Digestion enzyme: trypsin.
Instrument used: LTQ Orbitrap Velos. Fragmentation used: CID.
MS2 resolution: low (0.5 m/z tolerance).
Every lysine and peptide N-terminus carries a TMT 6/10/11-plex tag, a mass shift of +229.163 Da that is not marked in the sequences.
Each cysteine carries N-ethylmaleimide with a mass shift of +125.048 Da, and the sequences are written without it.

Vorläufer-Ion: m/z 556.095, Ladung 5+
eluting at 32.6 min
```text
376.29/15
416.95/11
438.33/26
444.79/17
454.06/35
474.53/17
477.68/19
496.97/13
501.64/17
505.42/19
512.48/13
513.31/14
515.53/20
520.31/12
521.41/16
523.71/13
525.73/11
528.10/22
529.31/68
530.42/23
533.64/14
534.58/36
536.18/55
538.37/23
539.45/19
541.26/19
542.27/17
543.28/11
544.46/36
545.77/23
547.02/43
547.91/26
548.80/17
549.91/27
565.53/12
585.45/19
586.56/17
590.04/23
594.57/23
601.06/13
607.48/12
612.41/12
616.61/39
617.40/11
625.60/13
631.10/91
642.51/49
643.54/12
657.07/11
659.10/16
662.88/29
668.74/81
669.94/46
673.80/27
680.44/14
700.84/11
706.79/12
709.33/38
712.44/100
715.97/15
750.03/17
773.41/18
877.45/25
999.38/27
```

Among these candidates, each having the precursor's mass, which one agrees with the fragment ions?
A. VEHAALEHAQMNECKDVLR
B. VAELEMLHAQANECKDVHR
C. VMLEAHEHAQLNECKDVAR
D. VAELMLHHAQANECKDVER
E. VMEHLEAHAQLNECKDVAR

D = VAELMLHHAQANECKDVER. How many b and y ions match? 7 for A, 7 for B, 7 for C, 20 for D and 6 for E.

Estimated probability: 98%
Explained peaks:
y9++: 709.33
y12++: 877.45
y13+++: 631.10
y14+++: 668.74
y15+++: 712.44
b3: 529.31
b4: 642.51
b7++: 512.48
b9++: 616.61
b10++: 680.44
b10+++: 454.06
b11++: 715.97
b5 or y10++: 773.41
b3 iso1: 530.42
b4 iso1: 643.54